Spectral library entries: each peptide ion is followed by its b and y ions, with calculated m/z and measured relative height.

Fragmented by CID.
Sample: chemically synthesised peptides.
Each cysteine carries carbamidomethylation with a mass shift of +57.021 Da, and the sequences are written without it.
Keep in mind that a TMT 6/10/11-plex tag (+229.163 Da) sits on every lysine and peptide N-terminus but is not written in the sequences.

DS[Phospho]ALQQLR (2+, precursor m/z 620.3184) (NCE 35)
728.441(100) y6
345.197(69) b1
416.262(51) y3
824.375(44) b5
895.440(39) y7
544.320(37) y4
696.317(28) b4
1065.518(27) b7
512.195(22) b2
657.404(22) y5
952.434(15) b6
288.203(9) y2
583.233(7) b3
175.119(3) y1
272.664(2) y4 2+
364.724(2) y6 2+
448.223(2) y7 2+

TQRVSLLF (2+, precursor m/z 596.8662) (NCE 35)
514.327(100) b7 2+
457.785(52) b6 2+
401.243(17) b5 2+
914.562(13) b6
279.170(8) y2
392.254(8) y3
459.276(5) b2
862.515(5) y7
578.355(4) y5
801.478(4) b5
1027.646(4) b7
331.218(3) b1
431.761(3) y7 2+
734.456(3) y6
357.727(2) b4 2+
479.286(2) y4
615.378(2) b3
714.446(1) b4

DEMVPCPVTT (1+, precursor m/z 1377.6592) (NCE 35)
704.349(100) b4
605.280(44) b3
1157.553(31) b8
961.432(22) b6
474.240(19) b2
1258.601(19) b9
674.318(15) y6
577.265(7) y5
801.401(3) b5
417.234(2) y4
773.386(2) y7
1058.485(2) b7

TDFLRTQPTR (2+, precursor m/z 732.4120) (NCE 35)
509.793(100) y8 2+
446.245(88) b2
1018.579(59) y8
645.356(44) b9 2+
706.397(32) b4
1289.705(29) b9
602.326(20) y5
862.498(20) b5
501.278(15) y4
1091.605(15) b7
567.307(12) y9 2+
373.219(10) y3
431.753(10) b5 2+
871.511(7) y7
1133.606(7) y9
331.218(5) b1
593.313(5) b3
594.832(5) b8 2+
276.167(2) y2
758.427(2) y6

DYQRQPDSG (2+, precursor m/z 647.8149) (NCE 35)
566.783(100) b7 2+
950.433(15) y8
345.197(10) b1
396.714(8) b4 2+
460.743(8) b5 2+
610.299(6) b8 2+
792.420(5) b4
375.151(4) y4
508.260(4) b2
636.319(4) b3
787.369(2) y7
920.479(2) b5
509.269(1) b6 2+
659.311(1) y6

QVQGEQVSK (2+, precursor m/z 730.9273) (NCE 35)
690.435(100) y4
876.499(82) y6
376.276(80) y1
1103.626(80) y8
463.308(75) y2
562.376(75) y3
585.356(70) b3
358.229(68) b1
457.297(61) b2
1004.557(57) y7
642.377(55) b4
1085.579(45) b8
899.478(43) b6
771.420(41) b5
998.547(39) b7
502.782(18) y7 2+
819.477(18) y5
552.317(16) y8 2+
410.242(7) y5 2+
438.753(2) y6 2+

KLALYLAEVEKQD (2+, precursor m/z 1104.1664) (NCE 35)
1047.697(100) b5
973.618(89) b11 2+
1037.648(84) b12 2+
1160.781(63) b6
587.428(46) b1
884.633(42) b4
771.549(40) b3
1360.860(40) b8
1323.699(38) y9
619.361(34) y3
847.472(34) y5
1588.971(32) b10
700.512(28) b2
1620.905(27) y12
1231.818(24) b7
1436.783(24) y10
1507.821(21) y11
748.404(19) y4
1459.929(19) b9
976.515(17) y6
730.468(12) b9 2+
680.934(11) b8 2+
616.413(6) b7 2+
794.989(5) b10 2+
524.280(2) y7 2+
580.822(2) y8 2+
718.895(2) y10 2+
754.414(1) y11 2+